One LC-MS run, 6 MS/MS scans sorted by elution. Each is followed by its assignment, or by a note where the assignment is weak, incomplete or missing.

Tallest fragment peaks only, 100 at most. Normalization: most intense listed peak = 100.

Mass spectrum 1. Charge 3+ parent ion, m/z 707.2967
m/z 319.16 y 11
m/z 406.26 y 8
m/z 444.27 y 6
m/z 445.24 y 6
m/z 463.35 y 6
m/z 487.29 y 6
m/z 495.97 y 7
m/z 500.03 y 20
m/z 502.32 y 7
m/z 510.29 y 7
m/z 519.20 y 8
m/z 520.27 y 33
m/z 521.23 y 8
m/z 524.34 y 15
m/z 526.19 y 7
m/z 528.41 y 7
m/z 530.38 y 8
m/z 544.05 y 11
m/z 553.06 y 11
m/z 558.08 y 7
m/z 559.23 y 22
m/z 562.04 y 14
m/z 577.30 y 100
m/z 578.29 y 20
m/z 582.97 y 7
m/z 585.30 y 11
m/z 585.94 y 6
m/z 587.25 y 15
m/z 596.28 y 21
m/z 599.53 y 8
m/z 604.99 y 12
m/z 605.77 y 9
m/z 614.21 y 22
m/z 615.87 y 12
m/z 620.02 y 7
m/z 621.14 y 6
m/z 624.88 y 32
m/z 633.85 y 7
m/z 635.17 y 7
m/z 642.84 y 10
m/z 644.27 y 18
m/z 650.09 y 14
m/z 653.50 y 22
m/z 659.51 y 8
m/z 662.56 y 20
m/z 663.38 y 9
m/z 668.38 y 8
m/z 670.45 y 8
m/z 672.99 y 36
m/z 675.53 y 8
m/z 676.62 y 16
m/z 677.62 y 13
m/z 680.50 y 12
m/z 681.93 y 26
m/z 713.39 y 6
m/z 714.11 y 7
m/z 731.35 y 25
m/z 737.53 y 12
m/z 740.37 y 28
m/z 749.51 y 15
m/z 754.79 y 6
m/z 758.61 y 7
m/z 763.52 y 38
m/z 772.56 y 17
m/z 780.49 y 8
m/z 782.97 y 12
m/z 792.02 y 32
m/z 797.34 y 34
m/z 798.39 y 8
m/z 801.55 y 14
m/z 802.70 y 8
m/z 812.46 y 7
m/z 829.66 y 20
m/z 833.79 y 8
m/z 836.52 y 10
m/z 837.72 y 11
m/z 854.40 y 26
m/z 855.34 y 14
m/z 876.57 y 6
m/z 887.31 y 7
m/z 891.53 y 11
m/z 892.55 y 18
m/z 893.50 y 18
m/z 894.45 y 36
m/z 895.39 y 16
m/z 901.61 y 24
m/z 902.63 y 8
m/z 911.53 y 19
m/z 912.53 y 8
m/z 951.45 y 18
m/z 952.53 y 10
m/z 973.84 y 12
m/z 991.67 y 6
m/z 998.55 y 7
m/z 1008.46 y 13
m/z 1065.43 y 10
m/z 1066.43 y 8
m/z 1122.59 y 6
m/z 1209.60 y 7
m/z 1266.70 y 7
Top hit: (+27.99)-GSRGGSGGSYGGGGSGGGYGGGSGSR [likely, 80%]
Neutral mass: 2118.868 Da
Peak annotations: y3 (319.16) | y4 (406.26) | y5 (463.35) | y6 (520.27) | y6 13C (521.23) | b13-H2O 2+ (524.34) | y13 2+ (528.41) | b6 (530.38) | b14 2+ (562.04) | y7 (577.30) | y7 13C (578.29) | y15 2+ (585.30) | b7 (587.25) | b15-H2O 2+ (596.28) | b16-H2O 2+ (624.88) | b16 2+ (633.85) | b8 (644.27) | b17 2+ (662.56) | b18-H2O 2+ (681.93) | b9-H2O (713.39) | b9 (731.35) | y8 (740.37) | b19-H2O 2+ (763.52) | b19 2+ (772.56) | b20-H2O 2+ (792.02) | y9 (797.34) | y9 13C (798.39) | b21 2+ (829.66) | y10 (854.40) | y10 13C (855.34) | b23-H2O 2+ (892.55) | b10 (894.45) | b10 13C (895.39) | b23 2+ (901.61) | y11 (911.53) | y11 13C (912.53) | b11 (951.45) | b11 13C (952.53) | y12 (998.55) | b12 (1008.46) | b13 (1065.43) | b13 13C (1066.43) | b14 (1122.59) | b15 (1209.60)

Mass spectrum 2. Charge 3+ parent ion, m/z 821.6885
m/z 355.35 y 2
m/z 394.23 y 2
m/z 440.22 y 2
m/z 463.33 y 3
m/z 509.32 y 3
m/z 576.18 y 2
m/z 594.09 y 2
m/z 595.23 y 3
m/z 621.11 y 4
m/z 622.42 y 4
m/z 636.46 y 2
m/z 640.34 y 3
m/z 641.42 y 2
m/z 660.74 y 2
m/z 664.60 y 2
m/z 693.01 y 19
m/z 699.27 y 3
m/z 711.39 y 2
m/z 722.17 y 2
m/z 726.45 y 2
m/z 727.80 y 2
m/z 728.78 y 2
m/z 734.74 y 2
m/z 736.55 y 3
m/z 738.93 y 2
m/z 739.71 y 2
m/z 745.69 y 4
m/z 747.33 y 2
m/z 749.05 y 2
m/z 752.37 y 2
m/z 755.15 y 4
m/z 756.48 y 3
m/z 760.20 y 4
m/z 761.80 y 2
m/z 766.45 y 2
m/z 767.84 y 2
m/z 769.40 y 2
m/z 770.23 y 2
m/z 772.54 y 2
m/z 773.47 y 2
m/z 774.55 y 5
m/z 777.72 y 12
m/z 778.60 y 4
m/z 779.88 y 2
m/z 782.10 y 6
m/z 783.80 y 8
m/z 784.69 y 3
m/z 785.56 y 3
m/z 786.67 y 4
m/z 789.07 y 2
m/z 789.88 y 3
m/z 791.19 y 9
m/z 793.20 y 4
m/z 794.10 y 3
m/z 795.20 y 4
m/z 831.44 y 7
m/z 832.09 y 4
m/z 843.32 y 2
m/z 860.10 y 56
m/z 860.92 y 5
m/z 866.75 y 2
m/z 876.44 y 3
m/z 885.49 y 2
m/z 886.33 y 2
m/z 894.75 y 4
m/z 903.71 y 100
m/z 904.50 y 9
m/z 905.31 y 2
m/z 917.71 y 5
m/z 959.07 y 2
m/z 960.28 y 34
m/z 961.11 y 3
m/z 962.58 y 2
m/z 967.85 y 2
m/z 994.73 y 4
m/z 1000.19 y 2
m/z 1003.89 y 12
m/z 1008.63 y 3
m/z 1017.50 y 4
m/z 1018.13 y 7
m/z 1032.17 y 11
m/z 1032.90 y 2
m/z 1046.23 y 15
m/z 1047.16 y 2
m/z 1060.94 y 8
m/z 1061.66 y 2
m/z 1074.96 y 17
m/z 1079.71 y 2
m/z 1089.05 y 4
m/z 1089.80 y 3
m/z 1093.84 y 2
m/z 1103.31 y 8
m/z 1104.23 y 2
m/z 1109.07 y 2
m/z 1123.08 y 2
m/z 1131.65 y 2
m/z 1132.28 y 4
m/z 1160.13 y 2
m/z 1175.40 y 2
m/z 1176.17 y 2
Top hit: (+27.99)-GGSGGGGSISGGGYGSGGGSGGRYGSGGGSK [toss-up, 60%]; else GGSGGGGS(+27.99)ISGGGYGSGGGSGGRYGSGGGSK [long shot, 20%]; else GGS(+27.99)GGGGSISGGGYGSGGGSGGRYGSGGGSK [long shot, 10%]
Species: Homo sapiens | Neutral mass: 2462.044 Da
Peak annotations under the best match: y17 2+ (693.01) | y21 2+ (860.10) | y22 2+ (903.71) | y23 2+ (960.28) | y24 2+ (1003.89) | y25 2+ (1032.17) | y26 2+ (1060.94)

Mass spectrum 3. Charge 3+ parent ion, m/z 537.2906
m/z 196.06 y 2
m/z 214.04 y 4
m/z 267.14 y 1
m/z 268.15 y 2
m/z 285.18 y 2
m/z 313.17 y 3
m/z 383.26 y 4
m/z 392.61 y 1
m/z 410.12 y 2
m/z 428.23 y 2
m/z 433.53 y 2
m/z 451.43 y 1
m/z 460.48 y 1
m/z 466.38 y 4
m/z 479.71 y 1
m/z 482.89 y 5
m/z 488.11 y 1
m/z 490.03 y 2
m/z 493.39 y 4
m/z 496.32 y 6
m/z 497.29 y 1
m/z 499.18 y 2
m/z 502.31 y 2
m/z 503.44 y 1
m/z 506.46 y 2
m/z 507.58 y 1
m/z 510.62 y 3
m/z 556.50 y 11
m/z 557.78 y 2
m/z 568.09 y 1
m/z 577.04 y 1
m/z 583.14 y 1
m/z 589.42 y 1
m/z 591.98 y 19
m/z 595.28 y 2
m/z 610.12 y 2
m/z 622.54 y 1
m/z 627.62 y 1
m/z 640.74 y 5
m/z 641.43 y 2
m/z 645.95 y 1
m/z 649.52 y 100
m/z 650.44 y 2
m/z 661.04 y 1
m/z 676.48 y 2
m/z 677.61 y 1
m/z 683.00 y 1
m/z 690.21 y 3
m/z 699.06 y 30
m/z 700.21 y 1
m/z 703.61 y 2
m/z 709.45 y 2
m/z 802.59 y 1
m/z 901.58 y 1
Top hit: (+27.99)-NAVDAFRVNVIHAR [very likely, 85%]
PTMs: formylation on the N-terminus | Theoretical neutral mass: 1608.8485 Da | Precursor error: +0.9 ppm | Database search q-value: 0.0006 | Neutral mass: 1608.850 Da | Order taken from the database: R7-V10, H12-R14
Peak annotations: b2 (214.04) | a3 (285.18) | b3 (313.17) | y3 (383.26) | b4-H2O (410.12) | b4 (428.23) | y12 3+ (466.38) | y8 2+ (482.89) | y13 3+ (490.03) | y4 (496.32) | y4 13C (497.29) | y9 2+ (556.50) | b10 2+ (557.78) | y10 2+ (591.98) | y11 2+ (649.52) | y12 2+ (699.06)

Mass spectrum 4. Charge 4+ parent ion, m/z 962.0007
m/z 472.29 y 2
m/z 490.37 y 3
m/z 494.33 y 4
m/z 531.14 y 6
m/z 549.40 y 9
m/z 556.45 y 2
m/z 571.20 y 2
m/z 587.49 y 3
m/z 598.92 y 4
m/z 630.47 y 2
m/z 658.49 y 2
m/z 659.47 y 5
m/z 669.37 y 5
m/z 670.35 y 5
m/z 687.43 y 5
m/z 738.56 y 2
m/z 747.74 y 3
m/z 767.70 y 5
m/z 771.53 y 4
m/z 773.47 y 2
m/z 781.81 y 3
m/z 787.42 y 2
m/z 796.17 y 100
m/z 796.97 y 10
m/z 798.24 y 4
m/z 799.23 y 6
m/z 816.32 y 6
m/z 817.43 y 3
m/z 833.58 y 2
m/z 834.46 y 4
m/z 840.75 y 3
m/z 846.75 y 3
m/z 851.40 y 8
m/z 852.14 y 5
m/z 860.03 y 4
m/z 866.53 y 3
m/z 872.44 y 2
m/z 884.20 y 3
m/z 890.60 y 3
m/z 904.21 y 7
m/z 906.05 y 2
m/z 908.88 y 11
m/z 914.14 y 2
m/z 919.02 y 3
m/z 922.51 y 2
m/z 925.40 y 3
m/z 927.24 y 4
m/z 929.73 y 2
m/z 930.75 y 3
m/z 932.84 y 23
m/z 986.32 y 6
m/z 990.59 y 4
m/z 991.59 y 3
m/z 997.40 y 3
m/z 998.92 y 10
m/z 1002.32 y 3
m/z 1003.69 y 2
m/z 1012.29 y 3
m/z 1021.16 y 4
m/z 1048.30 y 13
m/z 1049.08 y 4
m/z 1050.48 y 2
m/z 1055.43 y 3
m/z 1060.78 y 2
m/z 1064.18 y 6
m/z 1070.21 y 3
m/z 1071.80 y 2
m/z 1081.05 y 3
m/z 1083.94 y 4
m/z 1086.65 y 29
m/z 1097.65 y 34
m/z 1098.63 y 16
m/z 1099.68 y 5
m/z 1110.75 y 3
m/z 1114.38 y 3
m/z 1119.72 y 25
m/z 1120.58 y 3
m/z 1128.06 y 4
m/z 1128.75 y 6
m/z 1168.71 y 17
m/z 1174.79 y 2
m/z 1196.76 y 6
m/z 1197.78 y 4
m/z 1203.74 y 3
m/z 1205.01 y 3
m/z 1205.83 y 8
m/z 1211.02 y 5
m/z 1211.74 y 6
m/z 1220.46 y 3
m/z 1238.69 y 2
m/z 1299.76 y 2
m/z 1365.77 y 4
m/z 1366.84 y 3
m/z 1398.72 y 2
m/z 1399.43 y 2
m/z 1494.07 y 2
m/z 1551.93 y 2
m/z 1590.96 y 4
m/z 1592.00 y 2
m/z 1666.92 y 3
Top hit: TIQFVDWC(+57.02)PTGFKVGINYQPPTVVPGGDLAK(+57.02)VQR [likely, 70%]
Neutral mass: 3843.974 Da
Peak annotations: b4 (490.37) | y10 2+ (549.40) | y4 (587.49) | y5 (658.49) | y6 (771.53) | y15 2+ (796.17) | b7-H2O (872.44) | y26 3+ or y17-H2O 2+ (932.84) | y18 2+ (998.92) | y28 3+ (1048.30) | b8 (1050.48) | y29 3+ (1086.65) | y10 (1097.65) | y10 13C (1098.63) | y11 (1196.76) | y11 13C (1197.78) | y15 (1590.96) | y15 13C (1592.00)

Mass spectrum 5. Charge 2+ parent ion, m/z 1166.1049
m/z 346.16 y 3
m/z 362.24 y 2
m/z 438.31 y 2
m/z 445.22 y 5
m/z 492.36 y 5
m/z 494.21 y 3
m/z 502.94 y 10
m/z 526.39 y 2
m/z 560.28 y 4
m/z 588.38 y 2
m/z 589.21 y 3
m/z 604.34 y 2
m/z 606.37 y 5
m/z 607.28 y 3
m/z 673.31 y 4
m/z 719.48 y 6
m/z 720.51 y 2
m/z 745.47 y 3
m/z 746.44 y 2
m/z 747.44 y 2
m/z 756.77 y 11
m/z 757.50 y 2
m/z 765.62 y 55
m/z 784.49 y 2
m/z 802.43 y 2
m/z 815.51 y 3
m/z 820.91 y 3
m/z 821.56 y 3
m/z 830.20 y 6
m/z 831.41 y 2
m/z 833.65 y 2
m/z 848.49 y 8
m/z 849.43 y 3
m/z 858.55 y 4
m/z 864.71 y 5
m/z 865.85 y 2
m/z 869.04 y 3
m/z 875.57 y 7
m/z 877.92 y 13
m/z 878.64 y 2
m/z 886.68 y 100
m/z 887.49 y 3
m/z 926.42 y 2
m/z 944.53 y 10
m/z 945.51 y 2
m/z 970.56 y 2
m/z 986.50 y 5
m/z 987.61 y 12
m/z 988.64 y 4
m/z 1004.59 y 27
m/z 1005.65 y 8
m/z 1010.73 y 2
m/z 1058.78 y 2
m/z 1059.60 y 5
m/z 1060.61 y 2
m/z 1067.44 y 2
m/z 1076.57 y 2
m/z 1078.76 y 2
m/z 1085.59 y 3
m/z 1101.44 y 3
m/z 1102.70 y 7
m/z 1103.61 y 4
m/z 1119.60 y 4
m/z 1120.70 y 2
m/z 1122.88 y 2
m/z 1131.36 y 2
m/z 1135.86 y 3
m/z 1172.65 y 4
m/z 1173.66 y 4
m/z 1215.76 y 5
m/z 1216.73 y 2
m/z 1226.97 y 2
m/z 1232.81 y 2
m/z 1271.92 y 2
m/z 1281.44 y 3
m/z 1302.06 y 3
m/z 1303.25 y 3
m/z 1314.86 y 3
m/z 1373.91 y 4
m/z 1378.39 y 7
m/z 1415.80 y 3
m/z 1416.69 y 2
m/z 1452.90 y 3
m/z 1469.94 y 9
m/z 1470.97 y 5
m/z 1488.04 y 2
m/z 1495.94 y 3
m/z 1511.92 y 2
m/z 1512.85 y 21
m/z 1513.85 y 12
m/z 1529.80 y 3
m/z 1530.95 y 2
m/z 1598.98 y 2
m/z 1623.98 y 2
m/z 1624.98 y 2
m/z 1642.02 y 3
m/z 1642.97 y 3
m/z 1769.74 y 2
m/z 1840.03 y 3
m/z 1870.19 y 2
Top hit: (+27.99)-AVFVDLEPTVIDEIRNGPYR [very likely, 85%]
PTMs: formylation on the N-terminus | Theoretical neutral mass: 2330.1907 Da | Precursor error: +2.0 ppm | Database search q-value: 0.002 | Species: Mus musculus | Neutral mass: 2330.195 Da | Order taken from the database: A1-F3, P8-V10, I14-R15, G17-R20
Peak annotations: b3 (346.16) | b4 (445.22) | y4 (492.36) | b5 (560.28) | y5-H2O (588.38) | y5 (606.37) | b6 (673.31) | y6-NH3 (745.47) | y6-NH3 13C (746.44) | y13-H2O 2+ (756.77) | y13 2+ (765.62) | b7-H2O (784.49) | b7 (802.43) | y7-NH3 (858.55) | y7 (875.57) | y15-H2O 2+ or y15-NH3 2+ (877.92) | y15 2+ (886.68) | y8-H2O (986.50) | y8-NH3 (987.61) | y8-NH3 13C (988.64) | y8 (1004.59) | y8 13C (1005.65) | y9 (1119.60) | y9 13C (1120.70) | y10-NH3 (1215.76) | y10-NH3 13C (1216.73) | y10 (1232.81) | y12-NH3 (1415.80) | y12-NH3 13C (1416.69) | y13-H2O (1511.92) | y13-NH3 (1512.85) | y13-NH3 13C (1513.85) | y13 (1529.80) | y13 13C (1530.95) | b16 (1840.03)

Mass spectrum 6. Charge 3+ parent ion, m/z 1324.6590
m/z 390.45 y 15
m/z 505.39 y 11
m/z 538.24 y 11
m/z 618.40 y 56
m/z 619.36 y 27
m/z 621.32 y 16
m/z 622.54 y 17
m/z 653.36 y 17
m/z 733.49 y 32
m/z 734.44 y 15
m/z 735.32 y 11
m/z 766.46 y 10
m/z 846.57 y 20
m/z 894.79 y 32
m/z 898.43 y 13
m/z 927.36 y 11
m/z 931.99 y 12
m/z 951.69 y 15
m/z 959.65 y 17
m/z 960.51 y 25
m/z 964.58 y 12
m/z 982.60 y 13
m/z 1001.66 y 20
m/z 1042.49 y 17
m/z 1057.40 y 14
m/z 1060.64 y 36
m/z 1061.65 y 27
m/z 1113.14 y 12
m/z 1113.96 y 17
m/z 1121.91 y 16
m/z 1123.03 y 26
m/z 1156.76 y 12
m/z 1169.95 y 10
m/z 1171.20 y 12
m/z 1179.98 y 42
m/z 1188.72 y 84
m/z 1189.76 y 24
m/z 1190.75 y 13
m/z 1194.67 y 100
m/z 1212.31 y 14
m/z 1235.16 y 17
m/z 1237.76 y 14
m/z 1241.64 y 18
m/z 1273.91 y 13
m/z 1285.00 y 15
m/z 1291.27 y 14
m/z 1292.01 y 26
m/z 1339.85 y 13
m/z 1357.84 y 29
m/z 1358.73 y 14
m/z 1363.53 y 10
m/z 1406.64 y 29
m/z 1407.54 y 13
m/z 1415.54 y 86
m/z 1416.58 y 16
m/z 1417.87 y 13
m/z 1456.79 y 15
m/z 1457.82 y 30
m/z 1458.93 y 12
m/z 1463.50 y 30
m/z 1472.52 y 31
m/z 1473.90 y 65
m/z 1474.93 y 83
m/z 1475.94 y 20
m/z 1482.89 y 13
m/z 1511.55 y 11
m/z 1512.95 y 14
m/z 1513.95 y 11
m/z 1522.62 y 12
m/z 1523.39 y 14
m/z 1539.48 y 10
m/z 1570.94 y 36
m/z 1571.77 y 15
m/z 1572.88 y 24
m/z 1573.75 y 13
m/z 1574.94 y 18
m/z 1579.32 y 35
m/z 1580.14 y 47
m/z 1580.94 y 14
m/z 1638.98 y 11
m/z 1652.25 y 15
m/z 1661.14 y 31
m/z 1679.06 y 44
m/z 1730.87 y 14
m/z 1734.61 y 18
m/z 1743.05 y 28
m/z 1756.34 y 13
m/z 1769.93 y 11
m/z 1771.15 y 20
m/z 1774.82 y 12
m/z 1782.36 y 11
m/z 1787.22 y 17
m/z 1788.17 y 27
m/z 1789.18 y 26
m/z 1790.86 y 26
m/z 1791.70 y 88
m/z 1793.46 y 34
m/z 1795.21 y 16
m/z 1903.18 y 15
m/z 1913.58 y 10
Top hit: (+27.99)-NYSPYYNTIDDLKDQIVDLTVGNNKTLLDIDNTR [likely, 75%]; else NYS(+27.99)PYYNTIDDLKDQIVDLTVGNNKTLLDIDNTR [long shot, 15%]
Species: Homo sapiens | Neutral mass: 3970.955 Da
Peak annotations under the best match: y4 (505.39) | y5 (618.40) | y5 13C (619.36) | b5 (653.36) | y6 (733.49) | y6 13C (734.44) | y7 (846.57) | y17 2+ (951.69) | y8 (959.65) | y9 (1060.64) | y9 13C (1061.65) | y20 2+ (1121.91) | y10 (1188.72) | y10 13C (1189.76) | b25 2+ or y13-NH3 (1456.79) | y13 (1473.90) | y14 (1572.88) | y14 13C (1573.75) | y28 2+ (1579.32) | b14 (1730.87) | b30 2+ (1734.61) | b31 2+ (1791.70)

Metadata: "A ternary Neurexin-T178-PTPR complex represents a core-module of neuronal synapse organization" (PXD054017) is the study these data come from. The study's record names Mus musculus and Rattus norvegicus. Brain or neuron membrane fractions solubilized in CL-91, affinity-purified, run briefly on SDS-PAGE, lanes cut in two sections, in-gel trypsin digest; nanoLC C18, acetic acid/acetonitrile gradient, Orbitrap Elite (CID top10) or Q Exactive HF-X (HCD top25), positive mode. The sample: material: brain membrane fraction; treatment: affinity purification with anti-RTN4R; method: Orbitrap Elite, CID top10. Proteins were cut into peptides with trypsin. Fragments were measured at unit resolution, so match them within 0.5 m/z.